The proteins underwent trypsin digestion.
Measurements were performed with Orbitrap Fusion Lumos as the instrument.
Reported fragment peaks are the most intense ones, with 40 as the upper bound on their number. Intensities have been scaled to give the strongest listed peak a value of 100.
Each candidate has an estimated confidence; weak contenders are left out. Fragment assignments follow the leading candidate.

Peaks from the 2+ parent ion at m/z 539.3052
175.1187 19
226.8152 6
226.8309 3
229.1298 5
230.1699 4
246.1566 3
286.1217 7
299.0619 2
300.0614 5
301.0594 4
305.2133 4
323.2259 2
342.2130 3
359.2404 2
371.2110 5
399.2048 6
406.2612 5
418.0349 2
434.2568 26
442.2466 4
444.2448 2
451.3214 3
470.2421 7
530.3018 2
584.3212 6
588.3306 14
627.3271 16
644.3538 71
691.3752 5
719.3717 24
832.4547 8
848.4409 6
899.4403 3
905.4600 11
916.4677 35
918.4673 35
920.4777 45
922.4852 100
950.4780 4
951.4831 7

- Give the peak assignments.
  y1 175.1187
y2-NH3 229.1298
y2 246.1566
int. PGM 286.1217
tag ion 305.2133
y3-NH3 342.2130
y3 359.2404
int. PGML 399.2048
a1 406.2612
b1 434.2568
int. PGMLA 470.2421
precursor-H2O++ 530.3018
b3 588.3306
y6-NH3 627.3271
y6 644.3538
a4 691.3752
b4 719.3717
b5 832.4547

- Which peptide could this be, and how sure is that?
  (tmtpro)-EPGMLAR
How sure: probable

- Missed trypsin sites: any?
  Zero missed sites.

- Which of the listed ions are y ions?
  y1, y2, y3 and y6.

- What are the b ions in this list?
  b1, b3, b4 and b5.

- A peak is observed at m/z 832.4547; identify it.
  Peak m/z 832.4547 -> b5: the first 5 residues (EPGML), charge 1+.